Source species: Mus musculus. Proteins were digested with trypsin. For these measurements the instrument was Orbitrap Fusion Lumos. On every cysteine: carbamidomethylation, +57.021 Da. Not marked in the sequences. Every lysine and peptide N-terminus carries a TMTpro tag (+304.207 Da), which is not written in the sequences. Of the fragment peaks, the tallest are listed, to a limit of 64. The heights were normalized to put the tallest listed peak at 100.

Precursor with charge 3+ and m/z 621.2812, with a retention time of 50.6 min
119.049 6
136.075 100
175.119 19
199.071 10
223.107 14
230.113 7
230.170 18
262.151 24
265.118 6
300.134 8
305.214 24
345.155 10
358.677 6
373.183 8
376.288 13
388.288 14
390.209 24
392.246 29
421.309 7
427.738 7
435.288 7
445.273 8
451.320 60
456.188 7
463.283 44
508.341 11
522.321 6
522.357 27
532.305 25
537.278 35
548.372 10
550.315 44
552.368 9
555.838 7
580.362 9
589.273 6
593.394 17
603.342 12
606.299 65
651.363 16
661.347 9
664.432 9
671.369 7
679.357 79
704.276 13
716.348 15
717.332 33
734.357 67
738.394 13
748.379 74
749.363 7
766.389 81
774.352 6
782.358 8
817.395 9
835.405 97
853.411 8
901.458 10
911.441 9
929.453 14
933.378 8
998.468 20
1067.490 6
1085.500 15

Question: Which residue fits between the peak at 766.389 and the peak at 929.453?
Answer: Here the gap is 163.064, a match for tyrosine (Y) with its residue mass of 163.063.

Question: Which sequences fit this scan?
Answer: SASESYTQS[Phospho]FQSR [secure, 99%]

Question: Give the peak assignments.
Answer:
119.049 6 unassigned
136.075 100 Y immonium
175.119 19 y1
199.071 10 unassigned
223.107 14 unassigned
230.113 7 int TQ
230.170 18 unassigned
262.151 24 y2
265.118 6 int YT
300.134 8 unassigned
305.214 24 cleaved tag
345.155 10 unassigned
358.677 6 unassigned
373.183 8 y3-NH3
376.288 13 unassigned
388.288 14 unassigned
390.209 24 y3
392.246 29 b1
421.309 7 unassigned
427.738 7 unassigned
435.288 7 a2
445.273 8 b2-H2O
451.320 60 unassigned
456.188 7 unassigned
463.283 44 b2
508.341 11 unassigned
522.321 6 a3
522.357 27 unassigned
532.305 25 b3-H2O
537.278 35 y4
548.372 10 unassigned
550.315 44 b3
552.368 9 unassigned
555.838 7 unassigned
580.362 9 unassigned
589.273 6 unassigned
593.394 17 unassigned
603.342 12 unassigned
606.299 65 y5-H3PO4
651.363 16 a4
661.347 9 b4-H2O
664.432 9 unassigned
671.369 7 unassigned
679.357 79 b4
704.276 13 y5
716.348 15 unassigned
717.332 33 unassigned
734.357 67 y6-H3PO4
738.394 13 a5
748.379 74 b5-H2O
749.363 7 unassigned
766.389 81 b5
774.352 6 unassigned
782.358 8 unassigned
817.395 9 unassigned
835.405 97 y7-H3PO4
853.411 8 unassigned
901.458 10 a6
911.441 9 b6-H2O
929.453 14 b6
933.378 8 y7
998.468 20 y8-H3PO4
1067.490 6 unassigned
1085.500 15 y9-H3PO4